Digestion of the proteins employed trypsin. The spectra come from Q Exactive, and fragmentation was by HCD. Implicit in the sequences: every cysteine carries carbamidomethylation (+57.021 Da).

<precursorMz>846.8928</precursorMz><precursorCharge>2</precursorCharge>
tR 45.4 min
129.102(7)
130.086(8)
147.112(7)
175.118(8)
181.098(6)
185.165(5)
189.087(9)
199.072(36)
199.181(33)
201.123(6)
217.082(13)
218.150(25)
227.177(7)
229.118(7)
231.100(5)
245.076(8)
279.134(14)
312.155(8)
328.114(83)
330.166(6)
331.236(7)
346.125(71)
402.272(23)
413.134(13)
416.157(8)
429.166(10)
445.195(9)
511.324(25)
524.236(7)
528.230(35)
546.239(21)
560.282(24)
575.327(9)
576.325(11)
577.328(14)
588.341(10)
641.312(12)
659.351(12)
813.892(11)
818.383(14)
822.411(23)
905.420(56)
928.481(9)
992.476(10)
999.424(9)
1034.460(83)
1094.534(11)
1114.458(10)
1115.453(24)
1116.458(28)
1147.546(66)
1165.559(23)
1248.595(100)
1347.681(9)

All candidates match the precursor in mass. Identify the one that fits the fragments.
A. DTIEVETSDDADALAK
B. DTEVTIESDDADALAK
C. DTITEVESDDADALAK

B = DTEVTIESDDADALAK. Matched fragment ions of the b and y series: 9 for A, 15 for B and 10 for C.

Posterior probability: 99%
Annotated peaks:
129.102 y1-H2O
130.086 y1-NH3
147.112 y1
189.087 a2
199.072 b2-H2O
201.123 y2-NH3
217.082 b2
218.150 y2
229.118 int(EV)
312.155 int(TEV-H2O)
328.114 b3-H2O
330.166 int(TEV)
331.236 y3
346.125 b3
402.272 y4
445.195 b4
528.230 b5-H2O
546.239 b5
588.341 y6
641.312 b6-H2O
818.383 y8
905.420 y9
1034.460 y10
1147.546 y11
1248.595 y12
1347.681 y13